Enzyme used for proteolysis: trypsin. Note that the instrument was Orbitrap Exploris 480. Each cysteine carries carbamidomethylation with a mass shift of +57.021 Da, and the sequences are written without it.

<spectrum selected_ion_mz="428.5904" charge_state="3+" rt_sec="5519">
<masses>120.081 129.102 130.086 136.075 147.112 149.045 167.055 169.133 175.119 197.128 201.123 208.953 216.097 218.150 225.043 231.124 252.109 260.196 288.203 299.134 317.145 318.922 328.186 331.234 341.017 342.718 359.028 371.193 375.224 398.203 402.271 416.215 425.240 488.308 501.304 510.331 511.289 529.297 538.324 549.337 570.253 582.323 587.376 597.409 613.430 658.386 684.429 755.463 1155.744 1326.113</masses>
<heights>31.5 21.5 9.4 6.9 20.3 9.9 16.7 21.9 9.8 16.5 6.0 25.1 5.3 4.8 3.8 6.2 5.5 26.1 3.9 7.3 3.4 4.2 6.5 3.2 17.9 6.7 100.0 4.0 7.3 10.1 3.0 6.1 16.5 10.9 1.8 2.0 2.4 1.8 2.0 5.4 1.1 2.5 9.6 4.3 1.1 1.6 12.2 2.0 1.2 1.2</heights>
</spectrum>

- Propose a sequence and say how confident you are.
  QSTVLAPVIDLK
Reliability: 99%
Next best: none

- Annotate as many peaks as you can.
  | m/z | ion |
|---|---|
| 147.112 | y1 |
| 260.196 | y2 |
| 375.224 | y3 |
| 488.308 | y4 |
| 587.376 | y5 |
| 684.429 | y6 |
| 342.718 | y6^2 |
| 755.463 | y7 |
| 216.097 | b2 |
| 317.145 | b3 |
| 416.215 | b4 |
| 529.297 | b5 |
| 129.102 | y1-H2O |
| 130.086 | y1-NH3 |
| 299.134 | b3-H2O |
| 398.203 | b4-H2O |
| 511.289 | b5-H2O |
| 582.323 | b6-H2O |
| 501.304 | a5 |
| 328.186 | int VID |
| 425.240 | int PVID |
| 538.324 | int PVIDL |

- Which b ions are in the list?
  b2, b3, b4 and b5.

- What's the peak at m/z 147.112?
  The peak at m/z 147.112 comes from y1, that is, the last residue (K), charge 1+.